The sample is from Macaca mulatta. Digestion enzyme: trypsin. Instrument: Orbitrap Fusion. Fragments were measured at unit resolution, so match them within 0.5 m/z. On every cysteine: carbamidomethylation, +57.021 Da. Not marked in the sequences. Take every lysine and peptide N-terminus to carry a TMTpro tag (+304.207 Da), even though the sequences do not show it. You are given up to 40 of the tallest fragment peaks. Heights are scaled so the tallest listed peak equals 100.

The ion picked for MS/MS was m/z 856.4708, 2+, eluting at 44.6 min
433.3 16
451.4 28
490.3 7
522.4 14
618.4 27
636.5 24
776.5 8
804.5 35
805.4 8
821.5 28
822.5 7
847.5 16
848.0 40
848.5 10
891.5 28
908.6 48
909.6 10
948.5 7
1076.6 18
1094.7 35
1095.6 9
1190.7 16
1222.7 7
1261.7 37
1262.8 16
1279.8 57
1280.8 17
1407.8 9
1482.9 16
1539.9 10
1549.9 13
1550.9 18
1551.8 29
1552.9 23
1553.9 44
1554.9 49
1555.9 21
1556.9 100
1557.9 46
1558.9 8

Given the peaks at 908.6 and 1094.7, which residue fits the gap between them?
It works out to 186.1, which fits tryptophan (W) (residue mass 186.1).

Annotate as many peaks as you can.
451.4 [y1] | 522.4 [y2] | 636.5 [y3] | 821.5 [y5] | 908.6 [y6] | 1094.7 [y7] | 1222.7 [y8] | 1279.8 [y9] | 433.3 [b1] | 490.3 [b2] | 618.4 [b3] | 804.5 [b4] | 891.5 [b5] | 948.5 [b6] | 1076.6 [b7] | 1190.7 [b8] | 1261.7 [b9] | 776.5 [a4] | 847.5 [prec-H2O²⁺] | 805.4 [b4 M+1] | 822.5 [y5 M+1] | 909.6 [y6 M+1] | 1095.6 [y7 M+1] | 1262.8 [b9 M+1] | 1280.8 [y9 M+1]

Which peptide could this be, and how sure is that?
QGQWSGQNAK (confidence 99%)